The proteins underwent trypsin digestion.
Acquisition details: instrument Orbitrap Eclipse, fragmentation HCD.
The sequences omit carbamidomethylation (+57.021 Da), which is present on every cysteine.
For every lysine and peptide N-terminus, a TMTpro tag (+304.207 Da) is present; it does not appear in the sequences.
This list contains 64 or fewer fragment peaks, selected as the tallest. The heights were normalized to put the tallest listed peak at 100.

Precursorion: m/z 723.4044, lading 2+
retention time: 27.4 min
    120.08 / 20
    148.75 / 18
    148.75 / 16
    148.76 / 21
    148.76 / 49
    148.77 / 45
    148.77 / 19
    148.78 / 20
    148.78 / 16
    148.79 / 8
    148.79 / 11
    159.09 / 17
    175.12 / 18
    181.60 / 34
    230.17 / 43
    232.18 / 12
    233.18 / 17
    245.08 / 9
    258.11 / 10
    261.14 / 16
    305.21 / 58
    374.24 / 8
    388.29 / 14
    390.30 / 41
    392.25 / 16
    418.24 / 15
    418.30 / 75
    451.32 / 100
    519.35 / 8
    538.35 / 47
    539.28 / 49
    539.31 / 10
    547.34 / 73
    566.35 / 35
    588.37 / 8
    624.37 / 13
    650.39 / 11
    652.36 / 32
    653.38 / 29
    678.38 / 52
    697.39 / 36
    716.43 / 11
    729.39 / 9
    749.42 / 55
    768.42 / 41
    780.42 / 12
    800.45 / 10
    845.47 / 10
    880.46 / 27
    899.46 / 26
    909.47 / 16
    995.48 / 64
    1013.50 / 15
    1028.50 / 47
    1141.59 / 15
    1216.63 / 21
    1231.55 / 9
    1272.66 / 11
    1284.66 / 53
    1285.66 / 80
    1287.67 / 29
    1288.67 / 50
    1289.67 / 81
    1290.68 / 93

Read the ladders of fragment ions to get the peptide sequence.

Converting the precursor at m/z 723.4044 (2+) to neutral mass gives 1444.794 Da.

Take water plus a proton (19.018) as the start and read the y series from the C-terminus:
y1 451.32: +432.30 = K(+304.21)
y2 566.35: +115.03 = D
y3 697.39: +131.04 = M
y4 768.42: +71.03 = A
y5 899.46: +131.04 = M
y6 1028.50: +129.04 = E
From: last y ion; to: whole peptide (MH+); difference: 417.30 = L/I with the terminal +304.21

b-ion ladder, read starting at the N-terminus, from a single proton (1.007):
b1 418.30: +417.29 = L/I with the terminal +304.21
b2 547.34: +129.04 = E
b3 678.38: +131.04 = M
b4 749.42: +71.04 = A
b5 880.46: +131.04 = M
b6 995.48: +115.02 = D
Final b -> MH+ less water: 432.31 = K(+304.21)

Result: IEMAMDK, 1444.792 Da (calculated). Telling L from I takes more than these masses.

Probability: 98%
Assigned peaks: y1 (451.32); y2 (566.35); y3 (697.39); y4 (768.42); y5 (899.46); y6 (1028.50); b1 (418.30); b2 (547.34); b3 (678.38); b4 (749.42); b5 (880.46); b6 (995.48); a1 (390.30); a2 (519.35); a3 (650.39); intact tag (305.21)
Likely also present: SM(+15.99)IQEVDEDFDSK (3+), giving y2 (538.35); b2 (539.28); b3 (652.36); y3 (653.38); b4 (780.42); y4 (800.45); b5 (909.47)